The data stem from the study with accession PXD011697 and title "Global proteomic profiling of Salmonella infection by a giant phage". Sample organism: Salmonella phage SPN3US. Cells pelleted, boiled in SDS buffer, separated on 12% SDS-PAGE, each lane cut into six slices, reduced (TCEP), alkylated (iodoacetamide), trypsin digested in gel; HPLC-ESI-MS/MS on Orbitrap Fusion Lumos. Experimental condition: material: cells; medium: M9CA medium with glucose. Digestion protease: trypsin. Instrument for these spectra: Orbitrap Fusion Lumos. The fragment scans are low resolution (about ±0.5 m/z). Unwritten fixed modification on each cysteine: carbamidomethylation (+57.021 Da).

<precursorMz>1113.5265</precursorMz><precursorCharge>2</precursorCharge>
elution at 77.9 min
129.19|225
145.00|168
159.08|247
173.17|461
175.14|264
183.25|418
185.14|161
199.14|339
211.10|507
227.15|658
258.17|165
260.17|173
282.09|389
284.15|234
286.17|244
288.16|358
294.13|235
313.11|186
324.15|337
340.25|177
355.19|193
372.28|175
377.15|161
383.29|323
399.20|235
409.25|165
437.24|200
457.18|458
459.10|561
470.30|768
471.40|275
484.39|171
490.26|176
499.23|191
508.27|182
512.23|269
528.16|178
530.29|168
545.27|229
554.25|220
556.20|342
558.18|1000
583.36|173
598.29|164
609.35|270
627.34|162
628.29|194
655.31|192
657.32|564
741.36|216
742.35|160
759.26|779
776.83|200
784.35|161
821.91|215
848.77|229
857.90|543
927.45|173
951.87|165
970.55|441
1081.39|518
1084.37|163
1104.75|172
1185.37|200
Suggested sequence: TALPEPLATFTNGETEYTDR (99%)
Modifications: none; Chemical formula: C97H148N24O36; Theoretical neutral mass: 2225.0488 Da; Error: -4.7 ppm; Cleavages seen: 10 of 19; Source protein: Virion structural protein (SPN3US_0149, G5DEP2); Precursor neutral mass: 2225.038 Da; Order not shown by the fragments: T1-A2, L7-T11, G13-E14, T15-E16, Y17-D19
Fragment annotation: b2 (173.17), y1 (175.14), a3 (258.17), b3 (286.17), a4 (355.19), b4 (383.29), a5 (484.39), b5 (512.23), y4 (554.25), b6 (609.35), y6 (784.35), y15²⁺ (857.90), y8 (970.55), y9 (1084.37), precursor-H2O²⁺ (1104.75)